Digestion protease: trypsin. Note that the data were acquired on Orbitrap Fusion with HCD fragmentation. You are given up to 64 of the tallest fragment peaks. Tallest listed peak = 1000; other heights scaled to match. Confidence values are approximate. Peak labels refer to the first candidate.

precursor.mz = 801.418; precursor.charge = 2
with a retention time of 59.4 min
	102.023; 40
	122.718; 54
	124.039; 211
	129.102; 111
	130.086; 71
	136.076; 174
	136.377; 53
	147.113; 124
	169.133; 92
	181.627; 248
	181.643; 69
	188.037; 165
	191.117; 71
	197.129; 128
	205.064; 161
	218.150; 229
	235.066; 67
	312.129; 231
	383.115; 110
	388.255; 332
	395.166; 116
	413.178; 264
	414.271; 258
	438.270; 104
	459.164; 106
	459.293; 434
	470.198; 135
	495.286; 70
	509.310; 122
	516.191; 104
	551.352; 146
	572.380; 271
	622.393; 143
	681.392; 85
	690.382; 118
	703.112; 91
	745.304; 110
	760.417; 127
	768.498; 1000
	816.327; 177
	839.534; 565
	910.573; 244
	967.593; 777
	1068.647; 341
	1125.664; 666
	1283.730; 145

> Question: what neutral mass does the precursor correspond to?
Using (m/z − 1.00728) × 2, the mass is 1600.821 Da.

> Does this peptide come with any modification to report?
The answer is yes: oxidation on M2.

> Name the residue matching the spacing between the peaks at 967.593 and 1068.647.
The step is 101.054; threonine (T) has residue mass 101.048 and matches it.

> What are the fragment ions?
y8 768.498, y11 967.593, y13 1125.664, y9 839.534, y5 459.293, y12 1068.647, y4 388.255, y6 572.380, b6-CH4SO 413.178, y10 910.573, b5-CH4SO 312.129, y2 218.150, b11-H2O 816.327, b2 205.064, internal PVIAGI 551.352, y15 1283.730, b7-CH4SO 470.198, internal PV 197.129, y1 147.113, y17-H2O++ 690.382, y1-H2O 129.102, b6-H2O 459.164, internal PVIAG 438.270, b7-H2O 516.191, internal PV-CO 169.133, y1-NH3 130.086

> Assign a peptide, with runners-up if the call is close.
GM(ox)GGGTGTGAAPVIAGIAK, probability 0.99

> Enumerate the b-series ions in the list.
b2.

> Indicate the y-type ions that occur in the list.
y1, y2, y4, y5, y6, y8, y9, y10, y11, y12, y13 and y15.

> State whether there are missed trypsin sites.
There are none.